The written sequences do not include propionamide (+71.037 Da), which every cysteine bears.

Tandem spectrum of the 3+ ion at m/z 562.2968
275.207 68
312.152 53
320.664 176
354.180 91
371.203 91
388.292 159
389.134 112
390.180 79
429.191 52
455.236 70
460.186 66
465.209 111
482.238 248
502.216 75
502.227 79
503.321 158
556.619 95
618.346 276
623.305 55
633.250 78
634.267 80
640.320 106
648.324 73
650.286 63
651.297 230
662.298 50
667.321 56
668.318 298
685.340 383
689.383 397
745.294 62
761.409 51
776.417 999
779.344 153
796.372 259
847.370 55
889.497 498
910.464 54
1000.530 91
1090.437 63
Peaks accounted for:
* 275.207 = y2
* 388.292 = y3
* 503.321 = y4
* 618.346 = y5
* 689.383 = y6
* 776.417 = y7
* 889.497 = y8
* 354.180 = b3
* 482.238 = b4
* 668.318 = b5
* 796.372 = b6
* 455.236 = b7^2
* 1000.530 = y9-17
* 465.209 = b4-17
* 651.297 = b5-17
* 779.344 = b6-17
* 390.180 = b6-17^2
* 640.320 = a5
* 556.619 = precursor-17^3
* 371.203 = KNQ internal
* 389.134 = SADD internal
* 429.191 = NQW internal
Ranked matches:
- [Glu->pyro-Glu]-EKNQWQLSADDLKK [0.70]
- something else [0.30]

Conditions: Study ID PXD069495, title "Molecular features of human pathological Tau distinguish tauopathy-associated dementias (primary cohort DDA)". The sample is from Homo sapiens. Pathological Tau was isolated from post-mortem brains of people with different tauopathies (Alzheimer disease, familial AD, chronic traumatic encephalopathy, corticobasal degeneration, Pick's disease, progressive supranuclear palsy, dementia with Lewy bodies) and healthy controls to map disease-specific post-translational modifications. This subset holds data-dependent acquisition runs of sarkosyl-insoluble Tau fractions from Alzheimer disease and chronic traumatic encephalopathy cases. Sample details: material: cerebral cortex; clinical group: Alzheimer disease; extract: sarkosyl-insoluble fraction. Digested with trypsin. Analysis was carried out on timsTOF Pro.